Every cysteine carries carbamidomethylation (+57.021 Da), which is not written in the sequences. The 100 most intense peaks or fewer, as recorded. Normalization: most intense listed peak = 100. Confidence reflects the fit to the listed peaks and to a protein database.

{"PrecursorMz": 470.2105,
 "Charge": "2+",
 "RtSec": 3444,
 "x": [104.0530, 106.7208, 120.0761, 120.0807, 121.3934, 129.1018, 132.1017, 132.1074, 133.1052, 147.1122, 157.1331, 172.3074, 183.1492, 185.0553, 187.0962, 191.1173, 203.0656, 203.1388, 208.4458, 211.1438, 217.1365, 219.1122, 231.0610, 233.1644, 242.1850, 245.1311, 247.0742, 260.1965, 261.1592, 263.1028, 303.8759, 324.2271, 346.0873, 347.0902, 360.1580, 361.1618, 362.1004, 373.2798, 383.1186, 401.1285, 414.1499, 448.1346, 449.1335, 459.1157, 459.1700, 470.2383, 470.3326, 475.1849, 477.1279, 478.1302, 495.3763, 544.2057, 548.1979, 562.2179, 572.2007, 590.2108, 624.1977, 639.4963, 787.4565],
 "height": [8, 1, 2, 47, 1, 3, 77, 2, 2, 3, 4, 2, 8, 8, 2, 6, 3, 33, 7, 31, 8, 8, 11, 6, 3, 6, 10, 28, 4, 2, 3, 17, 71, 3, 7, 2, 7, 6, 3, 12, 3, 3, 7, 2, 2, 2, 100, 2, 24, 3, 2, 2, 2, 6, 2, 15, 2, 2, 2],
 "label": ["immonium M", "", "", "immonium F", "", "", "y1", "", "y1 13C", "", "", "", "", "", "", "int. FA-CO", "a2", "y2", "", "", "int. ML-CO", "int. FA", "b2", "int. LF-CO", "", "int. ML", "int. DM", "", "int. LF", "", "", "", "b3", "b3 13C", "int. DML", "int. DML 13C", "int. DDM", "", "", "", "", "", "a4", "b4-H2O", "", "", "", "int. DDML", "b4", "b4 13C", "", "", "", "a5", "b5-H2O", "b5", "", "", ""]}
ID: DDDMLFAL
Confidence: 99%
Mods: none
Theoretical neutral mass: 938.4055 Da
Share of listed intensity explained: 58%
Backbone bonds with an ion: 6 of 7
Protein: Target of Myb1 membrane trafficking protein (TOM1, O60784)
Residues: 485-492
Neutral mass: 938.406 Da

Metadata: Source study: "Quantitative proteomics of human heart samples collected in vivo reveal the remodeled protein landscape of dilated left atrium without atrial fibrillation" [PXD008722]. In terms of species, the sample is from Homo sapiens. Sample details: material: right atrium biopsy; clinical group: mitral valve regurgitation; fraction: 8. Proteins were digested with trypsin. Acquisition: HCD on Q Exactive.